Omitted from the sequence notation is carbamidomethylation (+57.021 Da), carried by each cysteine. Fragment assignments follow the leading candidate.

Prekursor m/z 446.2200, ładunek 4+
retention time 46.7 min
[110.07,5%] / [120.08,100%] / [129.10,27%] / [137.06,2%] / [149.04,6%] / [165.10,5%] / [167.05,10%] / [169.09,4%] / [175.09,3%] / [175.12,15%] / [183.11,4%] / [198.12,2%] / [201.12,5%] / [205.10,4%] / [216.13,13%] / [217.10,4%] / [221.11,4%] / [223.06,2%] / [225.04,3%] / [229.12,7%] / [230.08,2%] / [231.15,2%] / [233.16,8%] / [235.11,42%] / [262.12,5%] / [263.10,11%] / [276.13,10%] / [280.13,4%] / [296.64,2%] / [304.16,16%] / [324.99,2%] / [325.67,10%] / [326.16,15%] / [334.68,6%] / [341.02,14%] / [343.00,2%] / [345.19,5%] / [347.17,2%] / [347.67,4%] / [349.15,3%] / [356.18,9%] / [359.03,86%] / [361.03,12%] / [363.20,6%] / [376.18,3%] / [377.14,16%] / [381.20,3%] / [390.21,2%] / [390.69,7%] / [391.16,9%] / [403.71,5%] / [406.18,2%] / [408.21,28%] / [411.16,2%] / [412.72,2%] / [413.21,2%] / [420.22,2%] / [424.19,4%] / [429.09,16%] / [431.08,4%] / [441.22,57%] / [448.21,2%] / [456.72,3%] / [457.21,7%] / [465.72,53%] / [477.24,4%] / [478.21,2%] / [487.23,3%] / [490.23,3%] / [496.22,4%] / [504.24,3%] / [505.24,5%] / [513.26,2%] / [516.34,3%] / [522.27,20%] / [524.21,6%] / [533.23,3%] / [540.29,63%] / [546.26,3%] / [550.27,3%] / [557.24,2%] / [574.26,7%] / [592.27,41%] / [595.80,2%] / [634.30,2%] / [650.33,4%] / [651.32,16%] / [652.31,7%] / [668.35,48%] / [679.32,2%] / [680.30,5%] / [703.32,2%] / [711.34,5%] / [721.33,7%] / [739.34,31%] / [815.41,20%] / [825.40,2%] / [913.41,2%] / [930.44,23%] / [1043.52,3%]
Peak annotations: 110.07 imm(H); 120.08 imm(F); 175.12 y1; 198.12 b2-H2O; 201.12 int. LD-CO; 205.10 int. FG; 216.13 b2; 221.11 y3^2; 229.12 int. LD; 230.08 int. GGD; 235.11 int. DF-CO; 262.12 int. FGG; 263.10 int. DF; 276.13 int. FQ; 296.64 b6^2; 304.16 y2; 325.67 y5-H2O^2; 326.16 y5-NH3^2; 334.68 y5^2; 345.19 b3-H2O; 363.20 b3; 376.18 int. DFL; 377.14 int. FGGD; 390.21 int. KFGG; 391.16 int. DFQ; 408.21 y6^2; 420.22 b4; 424.19 y3-NH3; 441.22 y3; 456.72 y7-H2O^2; 457.21 y7-NH3^2; 465.72 y7^2; 477.24 b5; 504.24 int. LDFQ; 513.26 y8-H2O^2; 522.27 y8^2; 540.29 y4; 574.26 b6-H2O; 592.27 b6; 595.80 y9^2; 650.33 y5-H2O; 651.32 y5-NH3; 668.35 y5; 711.34 a7; 721.33 b7-H2O; 739.34 b7; 815.41 y6; 913.41 y7-NH3; 930.44 y7; 1043.52 y8
Proposed peptide: SKFGGDFLDFQVHER
Conf.: 0.99
Alternative assignments: -
Modified residues: none
Chemical formula: C81H116N22O24
Precursor mass error: -1.3 ppm
Order not shown by the fragments: S1-K2

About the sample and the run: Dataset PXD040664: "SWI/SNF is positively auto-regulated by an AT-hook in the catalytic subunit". Species of origin: Saccharomyces cerevisiae. Recorded for this sample: material: purified SWI/SNF complex bound to nucleosomes; treatment: BS3 crosslinking; dose: 115 uM BS3; time: 2 h crosslinking. The peptides come from proteins digested with trypsin. MS/MS on LTQ Orbitrap Elite, fragmentation by HCD.